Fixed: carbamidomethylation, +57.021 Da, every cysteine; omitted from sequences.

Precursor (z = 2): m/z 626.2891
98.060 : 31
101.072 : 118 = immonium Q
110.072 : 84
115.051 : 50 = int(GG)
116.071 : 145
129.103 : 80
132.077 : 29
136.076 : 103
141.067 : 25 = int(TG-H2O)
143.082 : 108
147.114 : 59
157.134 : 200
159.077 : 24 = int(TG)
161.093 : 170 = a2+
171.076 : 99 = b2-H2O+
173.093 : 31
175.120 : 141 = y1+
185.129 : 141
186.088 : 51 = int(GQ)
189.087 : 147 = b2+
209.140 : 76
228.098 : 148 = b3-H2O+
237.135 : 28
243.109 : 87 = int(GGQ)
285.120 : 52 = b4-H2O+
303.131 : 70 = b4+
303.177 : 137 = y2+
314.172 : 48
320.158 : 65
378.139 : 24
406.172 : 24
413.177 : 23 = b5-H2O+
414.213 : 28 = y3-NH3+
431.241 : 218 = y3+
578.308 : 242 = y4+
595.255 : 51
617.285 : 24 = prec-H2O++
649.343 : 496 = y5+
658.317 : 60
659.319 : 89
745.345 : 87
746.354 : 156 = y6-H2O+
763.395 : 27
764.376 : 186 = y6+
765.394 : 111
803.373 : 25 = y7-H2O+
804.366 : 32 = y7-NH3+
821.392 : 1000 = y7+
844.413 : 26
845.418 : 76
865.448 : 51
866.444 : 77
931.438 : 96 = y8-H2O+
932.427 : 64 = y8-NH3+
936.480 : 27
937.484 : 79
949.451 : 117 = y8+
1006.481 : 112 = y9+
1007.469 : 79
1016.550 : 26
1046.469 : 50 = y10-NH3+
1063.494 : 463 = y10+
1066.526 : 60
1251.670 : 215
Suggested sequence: STGGQGDAFQQR - near certain
Mods: none
Elemental formula: C50H78N18O20
Theoretical neutral mass: 1250.5640 Da
Precursor error: -0.3 ppm
Bonds covered: 10 of 11
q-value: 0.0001

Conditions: This one is from Verticillium dahliae JR2. Proteins were cut into peptides with trypsin. Data were collected on Q Exactive HF. Fragment m/z values are singly charged equivalents where a charge could be assigned, and as recorded otherwise.